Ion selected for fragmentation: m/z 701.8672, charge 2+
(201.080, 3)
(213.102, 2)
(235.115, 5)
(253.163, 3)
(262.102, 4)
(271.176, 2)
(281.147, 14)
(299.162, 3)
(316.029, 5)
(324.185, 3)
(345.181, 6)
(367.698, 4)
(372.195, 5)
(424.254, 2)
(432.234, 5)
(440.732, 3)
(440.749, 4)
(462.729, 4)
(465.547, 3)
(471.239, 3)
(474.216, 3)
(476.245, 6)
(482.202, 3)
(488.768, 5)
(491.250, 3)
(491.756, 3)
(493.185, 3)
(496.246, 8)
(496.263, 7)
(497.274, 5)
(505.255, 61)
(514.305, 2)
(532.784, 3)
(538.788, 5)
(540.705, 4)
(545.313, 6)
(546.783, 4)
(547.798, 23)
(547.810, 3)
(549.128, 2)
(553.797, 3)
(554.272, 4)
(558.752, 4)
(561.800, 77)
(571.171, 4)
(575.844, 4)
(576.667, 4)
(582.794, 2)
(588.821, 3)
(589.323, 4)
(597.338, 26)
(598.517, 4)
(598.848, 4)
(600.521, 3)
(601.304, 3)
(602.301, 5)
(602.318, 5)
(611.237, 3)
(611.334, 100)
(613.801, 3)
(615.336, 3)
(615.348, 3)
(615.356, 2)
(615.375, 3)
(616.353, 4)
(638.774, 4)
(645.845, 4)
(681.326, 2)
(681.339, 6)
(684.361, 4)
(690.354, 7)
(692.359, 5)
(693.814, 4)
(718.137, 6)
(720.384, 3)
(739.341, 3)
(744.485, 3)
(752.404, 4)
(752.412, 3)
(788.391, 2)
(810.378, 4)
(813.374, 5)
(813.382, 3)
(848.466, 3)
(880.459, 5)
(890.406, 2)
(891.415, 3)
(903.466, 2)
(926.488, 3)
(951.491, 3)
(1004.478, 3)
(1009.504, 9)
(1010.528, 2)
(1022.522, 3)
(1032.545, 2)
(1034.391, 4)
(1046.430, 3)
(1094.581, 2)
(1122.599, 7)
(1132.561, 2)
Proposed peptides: {"AKAKTDHGAEIVY": "99%"}
Error: -3.8 ppm
Source protein: Microtubule-associated protein tau (Mapt, P10637)
Position in protein: 674-686
Residues the ladder does not order: A1-K2, T5-D6, G8-A9
Peak identities: 253.163 b3-18; 271.176 b3; 281.147 y2; 367.698 b7-18^2+; 440.732 b9^2+; 496.246 b10-18^2+; 505.255 b10^2+; 561.800 b11^2+; 597.338 b6-18; 602.301 y11^2+; 602.318 b12-18^2+; 611.334 b12^2+; 615.348 b6; 752.404 b7; 788.391 y7; 880.459 b9; 1004.478 y9; 1009.504 b10; 1122.599 b11; 1132.561 y10

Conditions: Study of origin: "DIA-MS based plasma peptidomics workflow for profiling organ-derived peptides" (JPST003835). Source organism: Mus musculus. Recorded for this sample: material: kidney; extract: endogenous peptide extract. Note that the peptides were measured with no protease digestion. The peptides were measured on timsTOF HT.